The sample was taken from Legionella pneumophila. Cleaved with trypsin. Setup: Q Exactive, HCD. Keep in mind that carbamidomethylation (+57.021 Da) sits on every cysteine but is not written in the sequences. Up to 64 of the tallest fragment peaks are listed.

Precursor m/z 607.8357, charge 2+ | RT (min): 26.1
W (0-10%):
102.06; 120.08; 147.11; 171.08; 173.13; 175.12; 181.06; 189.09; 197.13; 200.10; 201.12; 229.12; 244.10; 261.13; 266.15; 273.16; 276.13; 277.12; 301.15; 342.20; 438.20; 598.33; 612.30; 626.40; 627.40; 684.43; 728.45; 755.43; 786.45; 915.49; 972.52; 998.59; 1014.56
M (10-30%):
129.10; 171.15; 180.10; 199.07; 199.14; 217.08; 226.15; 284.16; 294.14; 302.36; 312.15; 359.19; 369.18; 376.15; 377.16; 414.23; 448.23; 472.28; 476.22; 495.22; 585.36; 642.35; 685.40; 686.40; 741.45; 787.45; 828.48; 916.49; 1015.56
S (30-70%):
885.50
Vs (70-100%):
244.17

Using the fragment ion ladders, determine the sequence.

With m/z 607.8357 and charge 2+, the precursor has a neutral mass of 1213.657 Da.

y ladder as read from the C-terminus, with water plus a proton (19.018) as the base:
y1 147.11: +128.09 = K
y2 244.17: +97.06 = P
y3 359.19: +115.02 = D
y4 472.28: +113.09 = L/I
y5 585.36: +113.08 = L/I
y6 684.43: +99.07 = V
y7 741.45: +57.02 = G
y8 828.48: +87.03 = S
y9 885.50: +57.02 = G
y10 998.59: +113.09 = L/I
Interval from the last y ion to the full peptide (MH+): 216.07 = a gap consistent with D + T, or E + S

Putting the steps together: {216.07}LGSGVLLDPK. This is not a full sequence. Each L may be isoleucine.

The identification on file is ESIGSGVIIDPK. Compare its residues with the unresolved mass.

The gap of 216.07 is ES, calculated 216.075.
The whole peptide comes to 1213.655 Da, against 1213.657 measured.

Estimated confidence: 0.99
What each peak is: 102.06 is a1, 129.10 is y1-H2O, 147.11 is y1, 173.13 is internal SI-CO, 189.09 is a2, 199.07 is b2-H2O, 201.12 is internal SI, 217.08 is b2, 226.15 is y2-H2O, 229.12 is internal ID, 244.17 is y2, 301.15 is internal GSGV, 312.15 is b3-H2O, 342.20 is internal IID, 359.19 is y3, 369.18 is b4-H2O, 472.28 is y4, 585.36 is y5, 612.30 is b7-H2O, 684.43 is y6, 741.45 is y7, 828.48 is y8, 885.50 is y9, 998.59 is y10